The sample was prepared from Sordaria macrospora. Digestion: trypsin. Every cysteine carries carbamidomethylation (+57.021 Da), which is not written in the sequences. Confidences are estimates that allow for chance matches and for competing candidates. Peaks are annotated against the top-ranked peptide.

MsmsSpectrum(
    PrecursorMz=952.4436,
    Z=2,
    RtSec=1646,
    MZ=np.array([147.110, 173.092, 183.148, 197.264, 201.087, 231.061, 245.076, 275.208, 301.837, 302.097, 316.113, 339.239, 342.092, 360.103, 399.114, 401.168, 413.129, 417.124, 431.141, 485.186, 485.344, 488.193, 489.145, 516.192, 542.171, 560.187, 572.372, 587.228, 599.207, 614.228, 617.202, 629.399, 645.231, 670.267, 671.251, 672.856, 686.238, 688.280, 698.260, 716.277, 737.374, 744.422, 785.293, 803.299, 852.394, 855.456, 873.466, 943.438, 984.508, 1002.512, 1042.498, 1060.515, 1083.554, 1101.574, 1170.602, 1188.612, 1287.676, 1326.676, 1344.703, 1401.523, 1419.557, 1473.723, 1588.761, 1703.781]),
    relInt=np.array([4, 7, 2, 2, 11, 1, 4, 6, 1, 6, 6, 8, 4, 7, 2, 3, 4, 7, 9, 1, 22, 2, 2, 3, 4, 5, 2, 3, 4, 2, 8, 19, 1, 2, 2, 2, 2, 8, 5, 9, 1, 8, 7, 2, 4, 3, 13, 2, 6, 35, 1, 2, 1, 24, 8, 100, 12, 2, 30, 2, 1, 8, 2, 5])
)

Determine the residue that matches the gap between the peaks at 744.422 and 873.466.
The two peaks differ by 129.044; this matches glutamate (E), residue mass 129.043.

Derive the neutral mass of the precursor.
1902.873 Da; that is (m/z − 1.00728) times 2.

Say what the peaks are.
  147.110 y1
  275.208 y2
  485.344 y4
  572.372 y5
  629.399 y6
  744.422 y7
  873.466 y8
  1002.512 y9
  1101.574 y10
  1188.612 y11
  1287.676 y12
  1344.703 y13
  672.856 y13²⁺
  1473.723 y14
  737.374 y14²⁺
  1588.761 y15
  1703.781 y16
  852.394 y16²⁺
  201.087 b2
  316.113 b3
  431.141 b4
  560.187 b5
  617.202 b6
  716.277 b7
  803.299 b8
  1419.557 b14
  855.456 y8-H2O
  984.508 y9-H2O
  1083.554 y10-H2O
  1170.602 y11-H2O
  1326.676 y13-H2O
  413.129 b4-H2O
  542.171 b5-H2O
  698.260 b7-H2O
  785.293 b8-H2O
  1401.523 b14-H2O
  173.092 a2
  688.280 a7
  943.438 precursor-H2O²⁺
  231.061 int. DD
  245.076 int. ED
  302.097 int. DEG
  339.239 int. PLK
  342.092 int. EDD-H2O
  360.103 int. EDD
  401.168 int. DEGV
  417.124 int. DDEG
  489.145 int. EDDE

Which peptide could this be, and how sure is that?
AEDDEGVSVEEDGSPLKK
Probability correct: 0.99

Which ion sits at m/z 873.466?
m/z 873.466 is identified as y8, representing the last 8 residues (EDGSPLKK), charge 1+.

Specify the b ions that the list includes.
b2, b3, b4, b5, b6, b7, b8 and b14.

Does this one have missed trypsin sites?
1, C-terminal to K17.